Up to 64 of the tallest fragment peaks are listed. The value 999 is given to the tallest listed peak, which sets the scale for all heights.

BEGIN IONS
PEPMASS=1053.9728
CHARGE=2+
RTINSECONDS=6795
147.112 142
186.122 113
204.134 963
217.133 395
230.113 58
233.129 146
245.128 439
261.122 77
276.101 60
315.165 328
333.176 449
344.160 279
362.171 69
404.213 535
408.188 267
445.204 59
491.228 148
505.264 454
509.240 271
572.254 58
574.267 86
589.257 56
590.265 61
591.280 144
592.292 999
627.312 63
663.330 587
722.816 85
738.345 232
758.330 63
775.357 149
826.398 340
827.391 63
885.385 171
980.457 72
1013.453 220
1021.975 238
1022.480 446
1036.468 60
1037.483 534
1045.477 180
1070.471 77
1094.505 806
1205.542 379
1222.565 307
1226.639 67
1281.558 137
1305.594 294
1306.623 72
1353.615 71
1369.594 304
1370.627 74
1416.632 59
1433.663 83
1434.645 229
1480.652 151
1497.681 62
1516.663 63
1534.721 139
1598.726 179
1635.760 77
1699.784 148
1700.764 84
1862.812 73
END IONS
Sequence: FPYTTQM[Oxidation]QGPNYASTAEGK 0.99
Mods: oxidation on M7
Molecular formula: C92H135N23O32S
Calculated mass: 2105.9364 Da
Error: -2.5 ppm
Matched intensity: 87%
Cleavages seen: 17 of 18
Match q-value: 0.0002
Precursor neutral mass: 2105.931 Da
Order not shown by the fragments: P10-N11
Explained peaks:
y6+	592.292
y2+	204.134
y11+	1094.505
y7+	663.330
y4+	404.213
y10+	1037.483
y5+	505.264
y3+	333.176
prec-CH4SO++ isotope	1022.480
b2+	245.128
a2+	217.133
y12-NH3+	1205.542
y8+	826.398
y3-H2O+	315.165
y12+	1222.565
y13+	1369.594
internal PYT-H2O	344.160
b4+	509.240
b3+	408.188
prec-CH4SO++	1021.975
b6+	738.345
b8+	1013.453
prec-NH3++	1045.477
y15+	1598.726
b7+	885.385
y14-NH3+	1480.652
b4-H2O+	491.228
y16+	1699.784
internal PY-CO	233.129
internal PYTTQ	591.280
y1+	147.112
y15-CH4SO+	1534.721
b11+	1281.558
y2-H2O+	186.122
y14-CH4SO+	1433.663
y16-CH4SO+	1635.760
b9+	1070.471
internal PY	261.122
y17+	1862.812
y18++	980.457
internal PYT	362.171
y14+	1497.681
internal QM[Oxidation]	276.101
internal TQ	230.113

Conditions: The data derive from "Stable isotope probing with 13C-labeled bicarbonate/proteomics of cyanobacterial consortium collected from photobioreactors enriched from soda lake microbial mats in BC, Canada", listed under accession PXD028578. Organism(s): Phormidium sp. OSCR. The proteins had been digested by trypsin. Data were collected with HCD fragmentation on Q Exactive.